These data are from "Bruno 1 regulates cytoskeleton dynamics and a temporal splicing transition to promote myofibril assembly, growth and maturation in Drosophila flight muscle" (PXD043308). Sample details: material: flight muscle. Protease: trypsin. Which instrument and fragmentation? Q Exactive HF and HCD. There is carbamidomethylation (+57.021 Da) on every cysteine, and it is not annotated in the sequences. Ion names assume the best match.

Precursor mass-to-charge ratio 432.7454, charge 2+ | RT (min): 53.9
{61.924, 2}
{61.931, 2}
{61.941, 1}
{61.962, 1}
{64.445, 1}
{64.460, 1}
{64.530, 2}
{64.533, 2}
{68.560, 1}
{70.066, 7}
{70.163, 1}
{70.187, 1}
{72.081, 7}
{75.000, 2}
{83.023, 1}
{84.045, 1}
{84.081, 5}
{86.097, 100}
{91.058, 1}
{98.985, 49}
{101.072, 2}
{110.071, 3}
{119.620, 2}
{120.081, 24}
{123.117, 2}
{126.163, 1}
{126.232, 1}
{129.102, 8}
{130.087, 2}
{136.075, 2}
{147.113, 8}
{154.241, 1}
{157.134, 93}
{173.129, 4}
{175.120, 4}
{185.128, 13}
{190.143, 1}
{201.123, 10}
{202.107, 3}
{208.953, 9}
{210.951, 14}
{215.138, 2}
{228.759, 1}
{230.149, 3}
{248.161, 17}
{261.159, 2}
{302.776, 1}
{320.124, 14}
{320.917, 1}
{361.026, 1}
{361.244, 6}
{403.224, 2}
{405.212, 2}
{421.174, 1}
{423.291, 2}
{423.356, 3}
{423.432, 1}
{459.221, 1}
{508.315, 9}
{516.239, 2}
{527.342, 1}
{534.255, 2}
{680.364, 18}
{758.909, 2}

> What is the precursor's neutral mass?
M = (m/z − 1.00728) × 2 = 863.476 Da.

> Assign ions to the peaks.
84.081 (Imm-K-17), 86.097 (Imm-L/I), 120.081 (Imm-F), 129.102 (y1-18), 130.087 (y1-17), 147.113 (y1), 157.134 (a2), 185.128 (b2), 215.138 (int LT), 230.149 (y2-18), 248.161 (y2), 261.159 (int FL), 320.124 (int GDF), 361.244 (y3), 508.315 (y4), 680.364 (y6)

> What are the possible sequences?
ALGDFLTK [0.98]